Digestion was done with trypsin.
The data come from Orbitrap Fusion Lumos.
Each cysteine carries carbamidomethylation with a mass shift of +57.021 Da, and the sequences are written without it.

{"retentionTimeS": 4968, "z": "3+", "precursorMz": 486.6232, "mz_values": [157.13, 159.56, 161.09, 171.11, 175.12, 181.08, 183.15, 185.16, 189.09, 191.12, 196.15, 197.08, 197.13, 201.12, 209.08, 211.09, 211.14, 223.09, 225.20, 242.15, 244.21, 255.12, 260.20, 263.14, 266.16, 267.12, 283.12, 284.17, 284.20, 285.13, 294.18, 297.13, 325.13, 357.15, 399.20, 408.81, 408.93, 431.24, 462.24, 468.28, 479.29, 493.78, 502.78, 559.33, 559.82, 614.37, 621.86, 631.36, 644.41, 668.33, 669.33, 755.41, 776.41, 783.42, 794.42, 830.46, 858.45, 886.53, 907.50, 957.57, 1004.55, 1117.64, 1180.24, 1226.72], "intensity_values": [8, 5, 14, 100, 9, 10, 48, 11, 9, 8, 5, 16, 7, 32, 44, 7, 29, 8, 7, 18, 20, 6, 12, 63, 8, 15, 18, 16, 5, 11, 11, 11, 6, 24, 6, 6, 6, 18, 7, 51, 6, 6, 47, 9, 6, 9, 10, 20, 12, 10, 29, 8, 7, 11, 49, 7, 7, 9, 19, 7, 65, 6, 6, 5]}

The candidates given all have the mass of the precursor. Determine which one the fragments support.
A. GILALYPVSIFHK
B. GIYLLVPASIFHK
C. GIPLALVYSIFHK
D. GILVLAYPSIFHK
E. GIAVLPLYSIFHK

The answer is E, GIAVLPLYSIFHK. Looking at matched b and y ions, we get 5 for A, 4 for B, 5 for C, 5 for D and 11 for E.

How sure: 0.99
Annotation:
b2: 171.11
b3: 242.15
y2-18: 266.16
y2: 284.17
internal IAV: 284.20
y3: 431.24
y8-18^2: 493.78
y8^2: 502.78
y9^2: 559.33
y5: 631.36
y6-18: 776.41
y6: 794.42
y7: 907.50
y8: 1004.55
y9: 1117.64